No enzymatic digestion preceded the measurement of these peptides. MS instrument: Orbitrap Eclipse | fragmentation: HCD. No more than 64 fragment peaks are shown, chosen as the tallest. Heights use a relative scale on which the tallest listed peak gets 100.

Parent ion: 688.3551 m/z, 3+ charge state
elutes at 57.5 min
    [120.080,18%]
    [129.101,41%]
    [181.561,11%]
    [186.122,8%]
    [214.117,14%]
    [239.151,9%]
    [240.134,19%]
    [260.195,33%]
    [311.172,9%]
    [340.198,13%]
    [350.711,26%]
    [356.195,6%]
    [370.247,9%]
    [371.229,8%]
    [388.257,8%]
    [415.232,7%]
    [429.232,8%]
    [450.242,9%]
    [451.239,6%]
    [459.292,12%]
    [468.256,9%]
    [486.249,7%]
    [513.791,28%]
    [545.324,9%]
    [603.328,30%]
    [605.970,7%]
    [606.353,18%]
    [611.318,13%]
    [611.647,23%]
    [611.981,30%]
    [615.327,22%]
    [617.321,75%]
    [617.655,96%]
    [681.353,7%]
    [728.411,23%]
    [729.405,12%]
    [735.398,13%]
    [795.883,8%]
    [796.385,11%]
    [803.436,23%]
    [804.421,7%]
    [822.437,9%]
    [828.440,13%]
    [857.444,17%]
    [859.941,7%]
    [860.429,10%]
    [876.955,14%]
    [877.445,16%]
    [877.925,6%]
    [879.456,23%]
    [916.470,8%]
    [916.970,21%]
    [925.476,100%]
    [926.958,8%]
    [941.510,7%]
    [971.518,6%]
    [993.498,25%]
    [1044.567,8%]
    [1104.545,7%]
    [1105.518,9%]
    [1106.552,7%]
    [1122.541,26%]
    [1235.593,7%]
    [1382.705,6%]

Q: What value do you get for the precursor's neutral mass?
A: Result 2062.043 Da; calc: (m/z − 1.00728) × 3.

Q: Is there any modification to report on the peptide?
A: Negative.

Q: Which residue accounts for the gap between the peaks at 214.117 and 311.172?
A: Gap: 97.055 | Match: proline (P) | Residue mass: 97.053

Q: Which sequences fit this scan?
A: GGVPGGKQFIENGSEFAQKL (near certain)

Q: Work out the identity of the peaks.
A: 120.080 is Imm-F; 186.122 is a3; 214.117 is b3; 260.195 is y2; 311.172 is b4; 340.198 is internal PGGK; 370.247 is y3-H2O; 371.229 is y3-NH3; 388.257 is y3; 459.292 is y4; 468.256 is internal PGGKQ; 606.353 is y5; 615.327 is internal PGGKQF; 617.321 is y17^3; 617.655 is y17^3 iso1; 735.398 is y6; 804.421 is y7-H2O; 822.437 is y7; 828.440 is b9; 876.955 is y16^2; 879.456 is y8; 916.470 is y17-H2O^2; 916.970 is y17-NH3^2; 925.476 is y17^2; 941.510 is b10; 993.498 is y9; 1104.545 is y10-H2O; 1105.518 is y10-NH3; 1122.541 is y10; 1382.705 is y12